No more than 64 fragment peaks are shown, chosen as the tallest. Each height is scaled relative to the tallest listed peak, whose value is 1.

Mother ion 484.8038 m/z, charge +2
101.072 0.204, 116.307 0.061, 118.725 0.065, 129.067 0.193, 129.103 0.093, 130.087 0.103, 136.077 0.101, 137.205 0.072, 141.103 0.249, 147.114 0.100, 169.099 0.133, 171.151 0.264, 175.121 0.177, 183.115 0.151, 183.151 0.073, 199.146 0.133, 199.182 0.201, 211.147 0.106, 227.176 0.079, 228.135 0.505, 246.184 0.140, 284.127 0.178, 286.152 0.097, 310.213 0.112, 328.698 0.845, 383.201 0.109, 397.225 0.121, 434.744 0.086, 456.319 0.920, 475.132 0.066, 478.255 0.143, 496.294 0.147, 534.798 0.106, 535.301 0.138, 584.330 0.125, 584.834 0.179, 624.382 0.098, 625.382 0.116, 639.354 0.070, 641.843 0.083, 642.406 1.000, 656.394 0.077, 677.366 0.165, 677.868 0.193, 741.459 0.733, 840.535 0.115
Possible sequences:
1. GAVVWPIVK (confidence 99%)
Chemical formula: C48H77N11O10; Theoretical neutral mass: 967.5855 Da; Cleavages seen: 6 of 8; Protein match: Probable membrane transporter protein (C3Y92_08710, A0A4P6HJK8); Measured neutral mass: 967.593 Da; Residues whose order the peaks leave open: G1-A2, P6-I7
Identified fragments:
101.072	a2
129.067	b2
129.103	y1-H2O
130.087	y1-NH3
147.114	y1
171.151	VV-CO internal
183.151	PI-CO internal
199.146	VV internal
211.147	PI internal
228.135	b3
246.184	y2
310.213	PIV internal
397.225	WPI internal
456.319	y4
496.294	VWPI internal
625.382	y5-NH3
642.406	y5
741.459	y6
840.535	y7

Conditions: Recorded for this sample: material: cells; genotype: wild type; treatment: electron donor: ethanol; dose: 20 mM; medium: sulfate basal medium with cobalt and vitamin B12; time: mid-exponential phase. Proteolysis: trypsin. How were the spectra acquired? On Orbitrap Exploris 480, using HCD.